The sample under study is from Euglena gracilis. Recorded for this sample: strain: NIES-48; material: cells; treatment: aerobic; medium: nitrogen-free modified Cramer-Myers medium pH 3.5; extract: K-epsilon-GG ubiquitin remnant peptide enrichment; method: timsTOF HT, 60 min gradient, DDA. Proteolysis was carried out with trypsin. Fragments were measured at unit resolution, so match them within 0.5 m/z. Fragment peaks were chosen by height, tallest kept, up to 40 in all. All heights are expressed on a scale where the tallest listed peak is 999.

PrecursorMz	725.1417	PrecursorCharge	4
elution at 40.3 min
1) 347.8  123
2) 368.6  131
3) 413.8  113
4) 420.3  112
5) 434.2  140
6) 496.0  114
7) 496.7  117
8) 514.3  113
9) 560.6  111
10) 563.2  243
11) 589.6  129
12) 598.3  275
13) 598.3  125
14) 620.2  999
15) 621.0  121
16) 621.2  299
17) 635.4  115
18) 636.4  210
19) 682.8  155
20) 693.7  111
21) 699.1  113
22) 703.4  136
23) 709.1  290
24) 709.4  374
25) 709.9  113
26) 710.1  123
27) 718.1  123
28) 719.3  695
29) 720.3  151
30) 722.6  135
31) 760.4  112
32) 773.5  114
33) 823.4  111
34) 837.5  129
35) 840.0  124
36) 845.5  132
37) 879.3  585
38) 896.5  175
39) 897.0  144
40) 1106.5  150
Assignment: LQNPM(+15.99)REIRVAKLIINIC(+57.02)VGESGDR
How sure: probable, 90%
Modifications: oxidation on M5 and carbamidomethylation on C18; Formula: C122H213N39O38S2; Precursor mass error: +0.1 ppm; Share of listed intensity explained: 53%; Cleavages seen: 9 of 24; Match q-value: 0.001; Residues the ladder does not order: L1-V10, A11-I14, S22-R25
Ions assigned: 434.2 y4 | 563.2 y5 | 620.2 y6 | 719.3 y7 | 879.3 y8 | 496.7 y9++ | 1106.5 y10 | 823.4 y15++ | 840.0 b14++ | 560.6 b14+++ | 896.5 b15++ | 598.3 b15+++ | 636.4 b16+++ | 718.1 b12-H2O++ | 720.3 y7 iso1